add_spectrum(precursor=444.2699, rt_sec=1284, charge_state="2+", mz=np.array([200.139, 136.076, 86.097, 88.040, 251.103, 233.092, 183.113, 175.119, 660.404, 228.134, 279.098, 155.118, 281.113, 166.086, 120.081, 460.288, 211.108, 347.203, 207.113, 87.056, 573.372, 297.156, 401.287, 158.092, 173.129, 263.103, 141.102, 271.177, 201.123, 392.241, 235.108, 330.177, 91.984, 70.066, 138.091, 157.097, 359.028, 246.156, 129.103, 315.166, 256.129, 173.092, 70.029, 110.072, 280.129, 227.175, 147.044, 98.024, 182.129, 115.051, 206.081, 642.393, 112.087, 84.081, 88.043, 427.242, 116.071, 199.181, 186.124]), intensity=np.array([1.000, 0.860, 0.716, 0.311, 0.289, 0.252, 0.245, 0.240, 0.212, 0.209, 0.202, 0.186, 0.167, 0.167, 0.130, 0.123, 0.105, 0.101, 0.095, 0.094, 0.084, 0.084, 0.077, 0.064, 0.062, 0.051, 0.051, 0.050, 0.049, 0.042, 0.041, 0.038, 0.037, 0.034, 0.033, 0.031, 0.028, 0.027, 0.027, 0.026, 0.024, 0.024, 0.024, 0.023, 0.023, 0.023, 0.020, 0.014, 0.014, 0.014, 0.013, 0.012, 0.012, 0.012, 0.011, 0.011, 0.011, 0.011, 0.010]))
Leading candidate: NLSLLTAR
ID confidence: 99%
Calculated mass: 886.5236 Da; Error: +1.8 ppm; Cleavages seen: 6 of 7; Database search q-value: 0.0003; Species: Vibrio anguillarum; Order not shown by the fragments: N1-L2
Fragment matches: 86.10 [Imm-L/I], 87.06 [a1], 112.09 [Imm-R-NH3], 158.09 [y1-NH3], 173.09 [int. TA], 173.13 [int. LS-CO], 175.12 [y1], 183.11 [int. LS-H2O], 199.18 [int. LL-CO], 200.14 [a2], 201.12 [int. LS], 211.11 [b2-NH3], 227.18 [int. LL], 228.13 [b2], 246.16 [y2], 297.16 [b3-H2O], 315.17 [b3], 330.18 [y3-NH3], 347.20 [y3], 460.29 [y4], 573.37 [y5], 660.40 [y6]

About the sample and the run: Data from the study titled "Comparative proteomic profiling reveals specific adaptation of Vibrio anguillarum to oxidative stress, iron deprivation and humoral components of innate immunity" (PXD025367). The material is from Vibrio anguillarum. Protein digestion was performed with trypsin. The instrument in this experiment was Q Exactive; ions were fragmented by HCD.